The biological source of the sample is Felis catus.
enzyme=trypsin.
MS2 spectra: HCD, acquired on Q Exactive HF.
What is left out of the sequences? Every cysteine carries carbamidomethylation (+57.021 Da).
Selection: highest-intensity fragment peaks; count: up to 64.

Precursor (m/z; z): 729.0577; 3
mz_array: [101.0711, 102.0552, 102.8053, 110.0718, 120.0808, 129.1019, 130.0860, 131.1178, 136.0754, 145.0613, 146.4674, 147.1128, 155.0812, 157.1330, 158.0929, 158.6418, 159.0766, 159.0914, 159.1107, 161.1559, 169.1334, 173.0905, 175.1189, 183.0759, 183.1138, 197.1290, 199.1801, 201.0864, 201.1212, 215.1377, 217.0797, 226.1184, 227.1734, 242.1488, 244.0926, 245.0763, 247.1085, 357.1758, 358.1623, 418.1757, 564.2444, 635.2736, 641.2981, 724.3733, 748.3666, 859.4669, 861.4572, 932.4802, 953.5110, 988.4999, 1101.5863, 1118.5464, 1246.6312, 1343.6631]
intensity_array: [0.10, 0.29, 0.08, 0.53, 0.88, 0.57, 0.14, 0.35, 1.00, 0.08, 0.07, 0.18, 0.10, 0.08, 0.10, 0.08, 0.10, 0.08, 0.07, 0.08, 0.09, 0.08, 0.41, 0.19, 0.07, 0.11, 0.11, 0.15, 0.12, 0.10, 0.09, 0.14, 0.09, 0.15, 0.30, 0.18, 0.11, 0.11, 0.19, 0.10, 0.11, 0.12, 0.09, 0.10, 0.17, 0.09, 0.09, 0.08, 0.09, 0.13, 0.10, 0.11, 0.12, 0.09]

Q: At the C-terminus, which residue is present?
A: The residue is arginine (R).

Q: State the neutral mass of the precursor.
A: 2184.151 Da, the result of (m/z minus 1.00728) times 3.

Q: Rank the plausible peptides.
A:
  LQDELLLNKEQLLAEMER 99%

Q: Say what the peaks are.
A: 101.0711 is Imm-Q; 102.0552 is Imm-E; 158.0929 is y1-17; 175.1189 is y1; 242.1488 is b2; 357.1758 is b3; 418.1757 is y3-17; 564.2444 is y4; 635.2736 is y5; 748.3666 is y6; 861.4572 is y7; 932.4802 is b16-18^2+; 1118.5464 is y9; 1246.6312 is y10; 1343.6631 is y11-17

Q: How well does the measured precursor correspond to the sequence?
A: The deviation from the calculated m/z of 729.0559 is +2.4 ppm.

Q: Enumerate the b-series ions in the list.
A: b2 and b3.

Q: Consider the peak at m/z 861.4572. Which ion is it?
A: The ion at m/z 861.4572 is y7, corresponding to the last 7 residues (LLAEMER), charge 1+.

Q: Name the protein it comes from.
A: PTPRF interacting protein alpha 3 (PPFIA3, A0ABI7YA56), residues 472 to 489.